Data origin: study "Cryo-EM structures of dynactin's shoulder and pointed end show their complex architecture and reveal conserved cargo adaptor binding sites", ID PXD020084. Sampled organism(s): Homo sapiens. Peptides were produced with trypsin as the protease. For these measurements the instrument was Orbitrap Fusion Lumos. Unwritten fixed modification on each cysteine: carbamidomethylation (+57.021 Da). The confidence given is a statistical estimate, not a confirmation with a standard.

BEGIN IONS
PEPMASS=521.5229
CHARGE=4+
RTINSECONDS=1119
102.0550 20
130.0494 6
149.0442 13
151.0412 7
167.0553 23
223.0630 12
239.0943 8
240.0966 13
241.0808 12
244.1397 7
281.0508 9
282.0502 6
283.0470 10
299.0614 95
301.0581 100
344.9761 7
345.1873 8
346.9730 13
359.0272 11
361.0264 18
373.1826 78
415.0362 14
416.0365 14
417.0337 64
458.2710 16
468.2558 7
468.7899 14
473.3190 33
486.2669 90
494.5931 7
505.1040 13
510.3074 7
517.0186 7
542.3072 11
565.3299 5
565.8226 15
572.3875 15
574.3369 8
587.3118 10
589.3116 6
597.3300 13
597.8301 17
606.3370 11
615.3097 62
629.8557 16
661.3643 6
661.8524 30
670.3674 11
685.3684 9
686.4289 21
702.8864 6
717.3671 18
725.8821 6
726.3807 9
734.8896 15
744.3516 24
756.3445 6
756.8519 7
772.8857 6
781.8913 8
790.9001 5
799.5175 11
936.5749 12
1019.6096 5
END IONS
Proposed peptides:
- RSELEEQQM[Oxidation]HLNVGLRK (high)
Modified residues: oxidation on M9; Calculated monoisotopic mass: 2082.0640 Da; Precursor mass error: -0.7 ppm; Matched intensity: 49%; Backbone bonds with an ion: 12 of 16; Protein: Cytoplasmic dynein 1 heavy chain 1 (DYNC1H1, Q14204); Taxon: Homo sapiens; Observed mass: 2082.062 Da; Residues the ladder does not order: R1-S2, G14-K17
Fragment ions: 473.3190 (y4) | 572.3875 (y5 +V) | 686.4289 (y6 +N) | 799.5175 (y7 +L) | 936.5749 (y8 +H) | 468.7899 (y8^2) | 542.3072 (y9^2 +M[Oxidation]) | 606.3370 (y10^2 +Q) | 670.3674 (y11^2 +Q) | 734.8896 (y12^2 +E) | 244.1397 (b2 +RS) | 373.1826 (b3 +E) | 486.2669 (b4 +L) | 615.3097 (b5 +E) | 744.3516 (b6 +E) | 756.3445 (b12^2) | 1019.6096 (y9-CH4SO) | 510.3074 (y9-CH4SO^2) | 574.3369 (y10-CH4SO^2) | 661.8524 (y11-NH3^2) | 702.8864 (y12-CH4SO^2) | 725.8821 (y12-H2O^2) | 726.3807 (y12-NH3^2) | 790.9001 (y13-NH3^2) | 468.2558 (b4-H2O) | 345.1873 (a3) | 458.2710 (a4) | 587.3118 (a5) | 517.0186 (p-H2O^4) | 102.0550 (imm. E) | 756.8519 (b12^2 M+1)